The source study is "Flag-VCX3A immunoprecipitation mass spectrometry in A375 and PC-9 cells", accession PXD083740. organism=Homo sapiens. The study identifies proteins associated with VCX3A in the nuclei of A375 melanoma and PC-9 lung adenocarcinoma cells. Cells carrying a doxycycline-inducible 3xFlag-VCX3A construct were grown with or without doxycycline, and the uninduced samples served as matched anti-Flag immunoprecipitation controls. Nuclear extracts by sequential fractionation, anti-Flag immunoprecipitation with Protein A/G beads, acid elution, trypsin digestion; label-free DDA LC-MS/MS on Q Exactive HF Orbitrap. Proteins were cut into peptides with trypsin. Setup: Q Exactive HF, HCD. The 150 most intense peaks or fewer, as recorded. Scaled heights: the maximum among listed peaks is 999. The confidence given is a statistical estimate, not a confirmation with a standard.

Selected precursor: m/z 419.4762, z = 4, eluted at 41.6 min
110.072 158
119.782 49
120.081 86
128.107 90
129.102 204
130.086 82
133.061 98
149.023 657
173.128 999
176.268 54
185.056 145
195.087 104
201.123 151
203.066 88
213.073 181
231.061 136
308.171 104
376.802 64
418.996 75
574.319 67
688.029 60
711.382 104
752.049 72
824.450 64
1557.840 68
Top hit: SIDDIGHLIHEGLQK [probable]
Molecular formula: C73H119N21O24; Monoisotopic mass: 1673.8737 Da; Precursor mass error: +1.2 ppm; Backbone bonds with an ion: 4 of 14; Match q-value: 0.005; Precursor neutral mass: 1673.876 Da; Stretches of unproven order: S1-I2, D3-L8, E11-K15
Annotated peaks:
* 574.319 = y5
* 711.382 = y6
* 824.450 = y7
* 201.123 = b2
* 129.102 = y1-H2O
* 130.086 = y1-NH3
* 173.128 = a2
* 195.087 = int. GH
* 203.066 = int. DD-CO
* 231.061 = int. DD
* 308.171 = int. IGH
* 110.072 = immonium H